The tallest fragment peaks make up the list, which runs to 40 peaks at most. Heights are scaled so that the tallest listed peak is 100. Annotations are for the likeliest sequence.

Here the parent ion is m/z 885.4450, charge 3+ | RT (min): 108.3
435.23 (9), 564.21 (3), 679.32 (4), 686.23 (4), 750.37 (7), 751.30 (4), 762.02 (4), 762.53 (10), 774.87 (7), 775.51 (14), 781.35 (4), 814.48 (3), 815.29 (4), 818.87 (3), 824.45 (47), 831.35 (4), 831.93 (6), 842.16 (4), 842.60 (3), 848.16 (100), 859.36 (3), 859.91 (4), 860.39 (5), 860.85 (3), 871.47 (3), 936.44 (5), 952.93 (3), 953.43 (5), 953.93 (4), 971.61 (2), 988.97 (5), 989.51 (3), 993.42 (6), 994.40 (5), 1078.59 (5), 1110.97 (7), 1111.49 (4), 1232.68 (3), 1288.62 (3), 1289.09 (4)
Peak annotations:
435.23	y3
564.21	y4
679.32	y5
750.37	y6
936.44	y7
993.42	y8
1232.68	b9
774.87	b12++
859.91	b14++
751.30	y6 M+1
Best hit: [TMTpro]-NASESLNLVANMLGWADEPYR
Confidence: 0.90
Modified residues: a TMTpro tag on the N-terminus
Chemical formula: C110[13C]7H181N29[15N]2O37S
Matched intensity: 16%
Cleavages seen: 8 of 20
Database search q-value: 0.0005
Order not fixed by the main ion series: N1-V9, A10-M12, P19-R21

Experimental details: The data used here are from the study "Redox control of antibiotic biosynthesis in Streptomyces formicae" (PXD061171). Biological source: Streptomyces formicae. The sample: material: whole-cell biomass; medium: SFM agar; time: 5 days growth. Digestion was done with trypsin. MS instrument: Orbitrap Eclipse | fragmentation: CID. Fragment tolerance: 0.5 m/z.